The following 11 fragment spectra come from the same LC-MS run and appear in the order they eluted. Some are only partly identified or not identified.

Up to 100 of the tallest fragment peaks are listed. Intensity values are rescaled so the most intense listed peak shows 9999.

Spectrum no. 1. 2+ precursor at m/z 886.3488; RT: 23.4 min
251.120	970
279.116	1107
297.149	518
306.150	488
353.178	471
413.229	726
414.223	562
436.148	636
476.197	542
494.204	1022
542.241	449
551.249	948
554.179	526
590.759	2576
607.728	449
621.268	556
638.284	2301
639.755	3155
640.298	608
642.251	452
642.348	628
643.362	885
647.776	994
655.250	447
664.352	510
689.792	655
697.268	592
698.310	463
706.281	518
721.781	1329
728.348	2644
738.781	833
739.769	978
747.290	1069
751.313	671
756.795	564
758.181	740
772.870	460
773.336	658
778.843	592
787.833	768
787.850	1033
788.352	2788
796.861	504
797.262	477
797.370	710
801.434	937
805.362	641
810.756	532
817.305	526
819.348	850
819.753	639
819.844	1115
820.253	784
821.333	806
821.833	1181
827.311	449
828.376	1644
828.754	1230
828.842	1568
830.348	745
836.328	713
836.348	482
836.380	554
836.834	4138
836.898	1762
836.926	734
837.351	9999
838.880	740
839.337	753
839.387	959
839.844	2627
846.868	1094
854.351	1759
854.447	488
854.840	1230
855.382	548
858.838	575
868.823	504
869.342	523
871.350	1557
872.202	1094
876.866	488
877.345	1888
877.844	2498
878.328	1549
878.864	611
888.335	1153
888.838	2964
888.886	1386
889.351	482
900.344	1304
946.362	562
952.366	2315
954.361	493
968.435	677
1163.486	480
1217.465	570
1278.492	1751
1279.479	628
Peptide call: MFTNPDNGS(+79.97)PAM(+15.99)THR (0.99)
Chemical formula: C69H107N22O27PS2
Monoisotopic mass: 1770.6855 Da
Share of listed intensity explained: 38%
Cleavages seen: 7 of 14
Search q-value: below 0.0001
Ion assignments: 837.351 (prec-H3PO4^2+), 639.755 (y11^2+), 728.348 (y6), 590.759 (y11-H3PO4^2+), 877.844 (prec-NH3^2+), 952.366 (y8), 877.345 (b8), 854.351 (prec-CH4SO^2+), 1278.492 (y11), 878.328 (y7-NH3), 279.116 (b2), 747.290 (y13^2+), 494.204 (b4), 647.776 (y12-H3PO4^2+), 251.120 (a2), 738.781 (y13-NH3^2+), 413.229 (y3), 797.370 (y7-H3PO4), 968.435 (y9-H3PO4), 946.362 (b9-H3PO4), 476.197 (b4-H2O), 706.281 (b6), 664.352 (y6-CH4SO), 698.310 (y13-H3PO4^2+), 542.241 (y4-H2O)

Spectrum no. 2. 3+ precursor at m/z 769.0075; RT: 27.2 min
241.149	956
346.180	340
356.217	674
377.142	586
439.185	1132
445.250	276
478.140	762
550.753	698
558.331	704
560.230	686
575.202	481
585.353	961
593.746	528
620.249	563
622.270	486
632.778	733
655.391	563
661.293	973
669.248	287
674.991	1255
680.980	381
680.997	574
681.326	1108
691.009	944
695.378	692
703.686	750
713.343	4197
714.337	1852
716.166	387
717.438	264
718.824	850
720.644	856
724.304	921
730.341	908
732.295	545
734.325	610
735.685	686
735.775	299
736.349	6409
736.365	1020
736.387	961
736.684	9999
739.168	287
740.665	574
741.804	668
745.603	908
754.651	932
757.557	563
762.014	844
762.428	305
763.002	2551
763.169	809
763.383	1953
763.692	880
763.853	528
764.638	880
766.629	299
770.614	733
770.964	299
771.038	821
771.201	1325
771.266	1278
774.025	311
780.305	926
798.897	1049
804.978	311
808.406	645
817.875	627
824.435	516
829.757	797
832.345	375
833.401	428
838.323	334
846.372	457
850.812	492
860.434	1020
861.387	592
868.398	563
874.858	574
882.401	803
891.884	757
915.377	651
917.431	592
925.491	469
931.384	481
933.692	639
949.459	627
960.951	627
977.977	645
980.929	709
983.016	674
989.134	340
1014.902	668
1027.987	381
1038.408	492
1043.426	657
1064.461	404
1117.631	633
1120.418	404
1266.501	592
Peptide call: S(+79.97)PSGSQRPSVSDDTEHLVNGR (0.75); or SPS(+79.97)GSQRPSVSDDTEHLVNGR (0.05); or SPSGS(+79.97)QRPSVSDDTEHLVNGR (0.05)
Ion assignments under the best match: 736.684 (prec-H3PO4^3+ 13C), 736.349 (prec-H3PO4^3+), 713.343 (y20^3+), 763.002 (prec-H2O^3+), 439.185 (b8^2+), 681.326 (y19^3+ 13C), 780.305 (b7), 478.140 (b5-H2O), 558.331 (y5), 680.997 (y19^3+), 732.295 (b14-H2O^2+), 824.435 (y7), 925.491 (y8), 346.180 (y3), 445.250 (y4)

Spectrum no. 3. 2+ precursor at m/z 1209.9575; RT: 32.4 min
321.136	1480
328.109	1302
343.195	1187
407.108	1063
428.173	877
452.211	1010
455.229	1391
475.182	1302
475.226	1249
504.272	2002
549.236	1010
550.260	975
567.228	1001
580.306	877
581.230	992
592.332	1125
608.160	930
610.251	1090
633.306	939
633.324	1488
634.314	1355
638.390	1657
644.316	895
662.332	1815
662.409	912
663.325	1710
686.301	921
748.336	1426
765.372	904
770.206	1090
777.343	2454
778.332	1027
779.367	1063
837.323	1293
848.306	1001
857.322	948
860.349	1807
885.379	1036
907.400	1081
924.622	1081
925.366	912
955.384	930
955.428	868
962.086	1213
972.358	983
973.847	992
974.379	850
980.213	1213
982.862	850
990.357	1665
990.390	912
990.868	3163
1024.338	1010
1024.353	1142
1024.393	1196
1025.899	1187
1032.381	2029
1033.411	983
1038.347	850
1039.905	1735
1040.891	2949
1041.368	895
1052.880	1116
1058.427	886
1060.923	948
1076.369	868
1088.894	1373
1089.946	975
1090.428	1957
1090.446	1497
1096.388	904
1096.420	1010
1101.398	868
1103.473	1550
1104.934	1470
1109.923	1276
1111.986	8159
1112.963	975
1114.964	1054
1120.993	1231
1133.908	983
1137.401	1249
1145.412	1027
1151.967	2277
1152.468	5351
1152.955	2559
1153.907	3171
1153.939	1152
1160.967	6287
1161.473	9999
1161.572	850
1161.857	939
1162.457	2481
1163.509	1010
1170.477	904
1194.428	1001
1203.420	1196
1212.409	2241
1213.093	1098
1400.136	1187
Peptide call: LPQDHADSC(+57.02)VVS(+79.97)S(+79.97)DDEELSR (0.55); or LPQDHADS(+79.97)C(+57.02)VVS(+79.97)SDDEELSR (0.20); or LPQDHADS(+79.97)C(+57.02)VVSS(+79.97)DDEELSR (0.10)
Ion assignments under the best match: 1161.473 (prec-H3PO4^2+ 13C), 1160.967 (prec-H3PO4^2+), 777.343 (b7), 504.272 (y4), 633.324 (y5), 748.336 (y6), 1024.393 (b9), 973.847 (b17-H3PO4^2+), 1096.388 (y18-NH3^2+), 644.316 (b6-H2O)

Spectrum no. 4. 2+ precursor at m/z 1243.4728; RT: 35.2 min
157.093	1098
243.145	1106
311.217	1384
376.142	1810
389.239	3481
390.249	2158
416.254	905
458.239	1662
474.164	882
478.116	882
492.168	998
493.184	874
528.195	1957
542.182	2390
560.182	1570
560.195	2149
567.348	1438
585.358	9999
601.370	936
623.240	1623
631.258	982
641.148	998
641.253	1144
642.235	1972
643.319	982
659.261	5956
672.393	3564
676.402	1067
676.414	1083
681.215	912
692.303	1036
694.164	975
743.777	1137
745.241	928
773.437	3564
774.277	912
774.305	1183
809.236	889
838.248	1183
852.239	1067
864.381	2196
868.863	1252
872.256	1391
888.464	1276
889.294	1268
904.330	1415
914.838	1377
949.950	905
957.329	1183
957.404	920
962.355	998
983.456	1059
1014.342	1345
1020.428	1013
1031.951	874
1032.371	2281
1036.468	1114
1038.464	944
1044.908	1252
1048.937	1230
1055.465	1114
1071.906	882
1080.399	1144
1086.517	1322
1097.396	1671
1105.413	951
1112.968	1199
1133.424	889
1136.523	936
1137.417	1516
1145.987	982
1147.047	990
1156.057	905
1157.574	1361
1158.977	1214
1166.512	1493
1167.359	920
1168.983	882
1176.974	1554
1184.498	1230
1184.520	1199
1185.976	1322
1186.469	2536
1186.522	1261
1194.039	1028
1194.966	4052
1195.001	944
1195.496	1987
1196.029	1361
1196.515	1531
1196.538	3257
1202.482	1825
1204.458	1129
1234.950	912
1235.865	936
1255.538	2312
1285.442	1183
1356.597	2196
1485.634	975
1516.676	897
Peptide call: SSSNDS(+79.97)VDEETAES(+79.97)DTSPVLEK (0.80); or S(+79.97)SSNDSVDEETAES(+79.97)DTSPVLEK (0.10)
Ion assignments under the best match: 585.358 (y5), 659.261 (b7-H3PO4), 672.393 (y6), 773.437 (y7), 389.239 (y3), 1255.538 (y11), 1032.371 (b10-H3PO4), 1356.597 (y12), 560.195 (b6-H3PO4), 376.142 (b4), 1166.512 (y10-H2O), 567.348 (y5-H2O), 872.256 (b8), 1157.574 (y11-H3PO4), 1086.517 (y10-H3PO4), 888.464 (y8), 1184.498 (y10), 1204.458 (b12-H3PO4), 1055.465 (y9), 641.148 (b6-NH3), 1485.634 (y13), 774.277 (b8-H3PO4), 1234.950 (prec-NH3^2+), 1516.676 (y14-H3PO4), 1133.424 (b11-H3PO4)

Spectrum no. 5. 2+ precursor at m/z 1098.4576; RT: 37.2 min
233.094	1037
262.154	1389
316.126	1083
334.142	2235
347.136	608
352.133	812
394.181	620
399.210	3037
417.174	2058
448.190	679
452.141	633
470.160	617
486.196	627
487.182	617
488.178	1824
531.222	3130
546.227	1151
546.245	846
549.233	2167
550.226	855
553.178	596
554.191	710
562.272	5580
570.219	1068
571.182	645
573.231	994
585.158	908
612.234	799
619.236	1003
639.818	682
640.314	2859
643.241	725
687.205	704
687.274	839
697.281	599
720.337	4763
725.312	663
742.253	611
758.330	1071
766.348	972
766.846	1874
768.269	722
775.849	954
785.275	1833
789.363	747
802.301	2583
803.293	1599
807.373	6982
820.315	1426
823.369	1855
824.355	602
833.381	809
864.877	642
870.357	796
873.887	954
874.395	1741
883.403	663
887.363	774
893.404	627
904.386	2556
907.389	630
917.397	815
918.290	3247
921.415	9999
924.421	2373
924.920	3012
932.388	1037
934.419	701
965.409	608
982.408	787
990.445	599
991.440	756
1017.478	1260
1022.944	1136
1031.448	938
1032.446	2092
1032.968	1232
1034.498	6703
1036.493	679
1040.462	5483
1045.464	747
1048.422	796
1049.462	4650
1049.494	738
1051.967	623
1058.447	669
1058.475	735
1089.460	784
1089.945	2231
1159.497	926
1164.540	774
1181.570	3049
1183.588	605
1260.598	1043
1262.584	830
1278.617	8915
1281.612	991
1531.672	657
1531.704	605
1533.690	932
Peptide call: TMTTNSS(+79.97)DPFLNSGTYHSR (0.85); or TMTTNS(+79.97)SDPFLNSGTYHSR (0.10)
Chemical formula: C88H135N26O36PS
Monoisotopic mass: 2194.8991 Da
Share of listed intensity explained: 52%
Cleavages seen: 12 of 18
Ion assignments under the best match: 921.415 (y8), 1278.617 (y11), 807.373 (y7), 1034.498 (y9), 562.272 (y4), 720.337 (y6), 1049.462 (prec-H3PO4^2+), 918.290 (b8), 531.222 (b5-H2O), 1181.570 (y10), 399.210 (y3), 904.386 (y8-NH3), 334.142 (b3), 1089.945 (prec-NH3^2+), 549.233 (b5), 417.174 (b4-H2O), 820.315 (b8-H3PO4), 262.154 (y2), 1017.478 (y9-NH3), 1260.598 (y11-H2O), 233.094 (b2), 619.236 (b6-NH3), 982.408 (y17^2+), 1089.460 (prec-H2O^2+), 1164.540 (y10-NH3), 789.363 (y7-H2O), 639.818 (y11^2+)

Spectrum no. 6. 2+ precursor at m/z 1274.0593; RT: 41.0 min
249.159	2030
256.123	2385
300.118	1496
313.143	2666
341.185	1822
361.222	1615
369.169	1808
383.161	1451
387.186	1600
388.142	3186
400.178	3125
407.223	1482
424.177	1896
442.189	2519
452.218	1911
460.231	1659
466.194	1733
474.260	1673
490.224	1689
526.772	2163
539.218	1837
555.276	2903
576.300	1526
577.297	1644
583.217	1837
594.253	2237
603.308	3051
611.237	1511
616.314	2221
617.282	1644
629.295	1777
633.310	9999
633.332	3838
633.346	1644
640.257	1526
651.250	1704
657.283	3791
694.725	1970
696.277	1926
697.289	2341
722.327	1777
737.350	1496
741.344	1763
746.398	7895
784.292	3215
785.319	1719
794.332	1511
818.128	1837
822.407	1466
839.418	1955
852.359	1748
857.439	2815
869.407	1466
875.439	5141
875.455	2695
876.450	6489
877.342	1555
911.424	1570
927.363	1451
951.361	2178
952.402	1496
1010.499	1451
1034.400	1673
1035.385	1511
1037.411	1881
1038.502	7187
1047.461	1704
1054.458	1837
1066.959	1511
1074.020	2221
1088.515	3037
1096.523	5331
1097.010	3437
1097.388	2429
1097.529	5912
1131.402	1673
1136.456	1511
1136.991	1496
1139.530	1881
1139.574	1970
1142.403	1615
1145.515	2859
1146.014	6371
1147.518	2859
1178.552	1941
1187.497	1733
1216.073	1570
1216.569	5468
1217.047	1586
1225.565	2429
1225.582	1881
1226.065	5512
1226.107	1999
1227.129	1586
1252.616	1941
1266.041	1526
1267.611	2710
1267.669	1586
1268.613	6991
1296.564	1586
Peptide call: QEPSSQGSQS(+79.97)ALQTYELGSENVK (0.65); or QEPSSQGS(+79.97)QSALQTYELGSENVK (0.30)
Ion assignments under the best match: 633.310 (y6), 746.398 (y7), 1038.502 (y9), 1146.014 (y21^2+ 13C), 1096.523 (y21-H3PO4^2+), 875.439 (y8), 657.283 (b6), 1097.010 (y20^2+), 388.142 (internal GSEN), 400.178 (internal PSSQ), 1145.515 (y21^2+), 857.439 (y8-H2O), 1267.611 (y11), 442.189 (b4), 697.289 (b7-NH3), 1139.574 (y10), 424.177 (b4-H2O), 387.186 (internal ELGS), 576.300 (y5), 640.257 (b6-NH3), 1136.991 (y21-NH3^2+)

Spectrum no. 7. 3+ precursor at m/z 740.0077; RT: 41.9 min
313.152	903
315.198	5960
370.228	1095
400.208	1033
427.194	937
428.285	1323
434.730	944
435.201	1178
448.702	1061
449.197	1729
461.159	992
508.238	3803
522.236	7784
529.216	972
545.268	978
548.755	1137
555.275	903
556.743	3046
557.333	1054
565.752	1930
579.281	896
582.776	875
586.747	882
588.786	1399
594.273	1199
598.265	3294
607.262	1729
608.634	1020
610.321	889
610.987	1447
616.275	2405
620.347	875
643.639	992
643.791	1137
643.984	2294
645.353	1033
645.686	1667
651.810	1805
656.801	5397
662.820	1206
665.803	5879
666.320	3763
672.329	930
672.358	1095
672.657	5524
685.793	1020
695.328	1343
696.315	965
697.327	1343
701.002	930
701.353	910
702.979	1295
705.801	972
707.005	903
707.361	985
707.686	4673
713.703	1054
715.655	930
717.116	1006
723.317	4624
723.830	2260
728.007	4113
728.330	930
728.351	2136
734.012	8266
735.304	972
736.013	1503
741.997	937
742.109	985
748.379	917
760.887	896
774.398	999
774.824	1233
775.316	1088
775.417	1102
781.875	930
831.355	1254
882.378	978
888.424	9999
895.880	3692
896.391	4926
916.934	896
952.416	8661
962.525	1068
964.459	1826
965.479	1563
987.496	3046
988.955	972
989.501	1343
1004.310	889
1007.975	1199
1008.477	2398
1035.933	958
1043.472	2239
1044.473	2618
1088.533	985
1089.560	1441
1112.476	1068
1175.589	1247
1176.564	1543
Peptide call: RRSDS(+79.97)TLFSTVDTDEIPAK (0.55); or RRS(+79.97)DSTLFSTVDTDEIPAK (0.20); or RRSDST(+79.97)LFSTVDTDEIPAK (0.20)
Ion assignments under the best match: 888.424 (y8), 952.416 (b16^2+), 734.012 (prec-H2O^3+), 522.236 (b8^2+), 315.198 (y3), 665.803 (b11^2+), 656.801 (b11-H2O^2+), 896.391 (b7), 723.317 (b12^2+), 895.880 (b15^2+), 556.743 (b9-H2O^2+), 987.496 (y9), 1044.473 (b8 13C), 616.275 (b10^2+), 1043.472 (b8), 565.752 (b9^2+), 607.262 (b10-H2O^2+), 428.285 (y4), 831.355 (b14^2+), 1175.589 (y11), 672.358 (y6), 1112.476 (b9-H2O), 448.702 (b7^2+), 557.333 (y5), 707.361 (prec-H3PO4^3+), 1088.533 (y10), 579.281 (y11-H2O^2+)

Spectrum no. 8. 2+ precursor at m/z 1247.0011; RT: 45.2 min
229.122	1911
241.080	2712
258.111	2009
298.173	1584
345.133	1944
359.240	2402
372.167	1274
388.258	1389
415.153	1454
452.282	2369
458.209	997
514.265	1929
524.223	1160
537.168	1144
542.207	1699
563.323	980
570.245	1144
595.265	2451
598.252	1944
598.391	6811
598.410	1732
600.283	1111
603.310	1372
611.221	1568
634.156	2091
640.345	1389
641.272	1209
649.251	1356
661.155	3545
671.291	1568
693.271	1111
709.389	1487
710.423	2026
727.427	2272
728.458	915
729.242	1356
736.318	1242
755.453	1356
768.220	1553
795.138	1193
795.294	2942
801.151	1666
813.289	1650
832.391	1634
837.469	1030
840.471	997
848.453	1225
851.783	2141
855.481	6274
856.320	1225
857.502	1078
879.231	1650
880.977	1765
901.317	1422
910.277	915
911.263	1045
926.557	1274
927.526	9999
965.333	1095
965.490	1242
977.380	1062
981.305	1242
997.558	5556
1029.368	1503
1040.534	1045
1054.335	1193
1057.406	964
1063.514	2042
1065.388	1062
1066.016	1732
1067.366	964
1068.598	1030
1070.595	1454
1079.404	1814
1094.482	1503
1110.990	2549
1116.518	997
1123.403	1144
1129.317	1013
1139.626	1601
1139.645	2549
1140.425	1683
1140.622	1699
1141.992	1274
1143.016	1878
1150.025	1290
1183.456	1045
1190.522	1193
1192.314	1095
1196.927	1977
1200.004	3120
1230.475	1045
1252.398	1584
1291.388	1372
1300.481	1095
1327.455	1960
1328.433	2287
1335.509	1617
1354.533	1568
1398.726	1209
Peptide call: S(+79.97)DVEESDS(+79.97)SEEAAAAQEPLQLK (0.45); or S(+79.97)DVEES(+79.97)DSSEEAAAAQEPLQLK (0.20); or S(+79.97)DVEESDSS(+79.97)EEAAAAQEPLQLK (0.15); or SDVEES(+79.97)DS(+79.97)SEEAAAAQEPLQLK (0.05)
Ion assignments under the best match: 598.391 (y5), 855.481 (y7), 997.558 (y9), 1139.645 (y11), 727.427 (y6), 542.207 (b5-H3PO4), 388.258 (y3), 911.263 (b8-H3PO4), 837.469 (y7-H2O), 1068.598 (y10)

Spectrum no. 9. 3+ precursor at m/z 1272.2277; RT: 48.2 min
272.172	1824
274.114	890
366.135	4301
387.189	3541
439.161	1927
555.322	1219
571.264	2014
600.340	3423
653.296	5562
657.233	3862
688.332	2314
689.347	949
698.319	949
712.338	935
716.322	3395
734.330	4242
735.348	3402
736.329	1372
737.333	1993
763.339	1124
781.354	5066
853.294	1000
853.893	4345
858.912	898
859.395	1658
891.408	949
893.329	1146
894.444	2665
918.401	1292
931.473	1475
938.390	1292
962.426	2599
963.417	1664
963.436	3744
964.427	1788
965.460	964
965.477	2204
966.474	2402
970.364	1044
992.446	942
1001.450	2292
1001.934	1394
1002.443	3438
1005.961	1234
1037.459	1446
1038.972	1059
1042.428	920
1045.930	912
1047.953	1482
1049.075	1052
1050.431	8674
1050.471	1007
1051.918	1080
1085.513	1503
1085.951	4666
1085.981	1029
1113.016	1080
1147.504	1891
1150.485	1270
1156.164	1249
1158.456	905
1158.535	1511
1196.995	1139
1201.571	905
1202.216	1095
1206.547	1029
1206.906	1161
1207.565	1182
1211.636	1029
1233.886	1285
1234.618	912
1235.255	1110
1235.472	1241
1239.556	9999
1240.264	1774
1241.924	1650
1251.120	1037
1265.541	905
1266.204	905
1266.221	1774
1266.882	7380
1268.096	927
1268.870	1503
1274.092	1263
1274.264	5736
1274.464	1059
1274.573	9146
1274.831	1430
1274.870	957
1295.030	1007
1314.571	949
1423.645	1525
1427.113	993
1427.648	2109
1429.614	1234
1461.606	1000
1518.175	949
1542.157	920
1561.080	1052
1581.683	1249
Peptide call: EKEPSYPMPVQETQAPES(+79.97)PGENSEQALQTLS(+79.97)PR (0.90)
Chemical formula: C155H246N42O64P2S
Monoisotopic mass: 3813.6482 Da
Share of listed intensity explained: 41%
Cleavages seen: 15 of 32
Ion assignments: 1239.556 (prec-H3PO4^3+), 1050.431 (y18^2+), 653.296 (y5), 781.354 (y6), 1085.951 (y19^2+), 853.893 (y15^2+), 734.330 (b6), 387.189 (b3), 716.322 (b6-H2O), 894.444 (y7), 962.426 (b8), 966.474 (y8 13C), 1001.450 (y18-H3PO4^2+), 965.477 (y8), 571.264 (b5), 439.161 (y3), 1147.504 (b21-H3PO4^2+), 272.172 (y2), 1266.221 (prec-H2O^3+), 1423.645 (y12), 1158.535 (b10), 1581.683 (b28^2+), 1005.961 (b18-H3PO4^2+), 555.322 (y5-H3PO4), 763.339 (y6-H2O), 1211.636 (y11-H3PO4), 1427.113 (y25^2+), 712.338 (y12^2+), 1045.930 (b18-H2O^2+)

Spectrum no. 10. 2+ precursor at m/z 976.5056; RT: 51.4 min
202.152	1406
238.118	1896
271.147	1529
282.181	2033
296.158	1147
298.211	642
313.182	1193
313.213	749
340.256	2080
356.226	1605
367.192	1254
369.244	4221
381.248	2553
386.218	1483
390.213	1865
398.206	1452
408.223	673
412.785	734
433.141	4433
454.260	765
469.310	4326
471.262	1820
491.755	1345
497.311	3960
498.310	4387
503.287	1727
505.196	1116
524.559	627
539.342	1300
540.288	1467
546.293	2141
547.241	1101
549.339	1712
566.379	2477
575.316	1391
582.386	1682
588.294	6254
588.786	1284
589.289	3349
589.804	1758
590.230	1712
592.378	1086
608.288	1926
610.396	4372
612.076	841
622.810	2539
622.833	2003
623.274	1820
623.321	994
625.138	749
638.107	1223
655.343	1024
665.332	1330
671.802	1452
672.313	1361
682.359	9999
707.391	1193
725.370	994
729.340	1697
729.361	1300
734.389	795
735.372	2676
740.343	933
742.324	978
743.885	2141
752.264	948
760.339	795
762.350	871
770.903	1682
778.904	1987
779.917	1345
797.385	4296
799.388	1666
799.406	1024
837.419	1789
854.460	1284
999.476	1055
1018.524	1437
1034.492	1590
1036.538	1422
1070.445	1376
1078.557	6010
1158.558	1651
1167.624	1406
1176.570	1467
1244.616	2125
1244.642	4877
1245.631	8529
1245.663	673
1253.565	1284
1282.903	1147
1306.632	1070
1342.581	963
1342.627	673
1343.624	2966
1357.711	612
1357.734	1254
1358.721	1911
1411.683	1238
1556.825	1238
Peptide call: ALIAQLPS(+79.97)PAIDHEQLR (0.99)
Chemical formula: C83H139N24O28P
Monoisotopic mass: 1950.9928 Da
Share of listed intensity explained: 30%
Cleavages seen: 8 of 16
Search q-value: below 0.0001
Ion assignments: 682.359 (y5), 1078.557 (y9), 1244.642 (y11-H3PO4), 610.396 (b6), 469.310 (a5), 797.385 (y6), 369.244 (b4), 497.311 (b5), 282.181 (internal PAI), 622.833 (y11-H3PO4^2+), 778.904 (y14-H3PO4^2+), 623.274 (y10^2+), 671.802 (y11^2+), 665.332 (y5-NH3), 1556.825 (y14-H3PO4), 592.378 (b6-H2O), 1342.627 (y11), 298.211 (b3), 1357.711 (y12-H3PO4)

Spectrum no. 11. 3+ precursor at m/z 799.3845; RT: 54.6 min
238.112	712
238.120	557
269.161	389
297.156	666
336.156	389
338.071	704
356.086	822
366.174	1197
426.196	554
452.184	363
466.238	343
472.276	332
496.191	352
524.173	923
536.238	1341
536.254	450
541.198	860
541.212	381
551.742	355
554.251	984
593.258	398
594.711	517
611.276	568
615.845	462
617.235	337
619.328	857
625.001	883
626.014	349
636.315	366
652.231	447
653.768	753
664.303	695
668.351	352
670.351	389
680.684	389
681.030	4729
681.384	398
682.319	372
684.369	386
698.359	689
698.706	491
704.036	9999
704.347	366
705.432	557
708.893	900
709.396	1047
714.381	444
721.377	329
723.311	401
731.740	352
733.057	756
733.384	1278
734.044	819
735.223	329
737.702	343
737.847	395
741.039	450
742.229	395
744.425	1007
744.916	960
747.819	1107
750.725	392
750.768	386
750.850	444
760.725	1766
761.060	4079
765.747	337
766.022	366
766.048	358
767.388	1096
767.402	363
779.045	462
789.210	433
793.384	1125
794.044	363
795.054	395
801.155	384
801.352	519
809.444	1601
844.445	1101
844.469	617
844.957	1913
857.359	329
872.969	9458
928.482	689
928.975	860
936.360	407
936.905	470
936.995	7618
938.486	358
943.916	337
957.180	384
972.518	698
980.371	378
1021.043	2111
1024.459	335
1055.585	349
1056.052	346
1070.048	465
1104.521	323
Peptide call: TSS(+79.97)PAQGAEASVSALRPDLGFVR (0.50); or T(+79.97)SSPAQGAEASVSALRPDLGFVR (0.20); or TS(+79.97)SPAQGAEASVSALRPDLGFVR (0.20)
Ion assignments under the best match: 872.969 (y17^2+), 936.995 (y18^2+), 681.030 (y20^3+), 1021.043 (y20^2+), 793.384 (prec-H2O^3+), 709.396 (y13^2+ 13C), 744.425 (y14^2+), 554.251 (b6-H3PO4), 524.173 (b5), 708.893 (y13^2+), 356.086 (b3), 338.071 (b3-H2O), 972.518 (y19^2+), 928.482 (y18-NH3^2+), 297.156 (internal PAQ), 844.469 (y16^2+), 611.276 (b7-H3PO4), 426.196 (b5-H3PO4), 615.845 (y11^2+), 652.231 (b6), 980.371 (b10), 682.319 (b8-H3PO4), 1055.585 (y9-NH3)

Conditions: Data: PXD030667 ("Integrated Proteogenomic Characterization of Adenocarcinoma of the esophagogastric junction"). The material is from Homo sapiens. Proteogenomic study of adenocarcinoma of the esophagogastric junction (AEG), profiling the proteome and phosphoproteome of tumor tissues and paired normal adjacent tissues from 103 untreated patients. Tumor versus normal differences and proteomic subtypes of tumors were examined. Tissue ground in liquid nitrogen, Triton X-100 lysis, TCA precipitation, trypsin digestion; IMAC phosphopeptide enrichment for phosphoproteome; nanoElute nanoLC on 25 cm C18 column, timsTOF Pro in PASEF mode. Digestion protease: trypsin.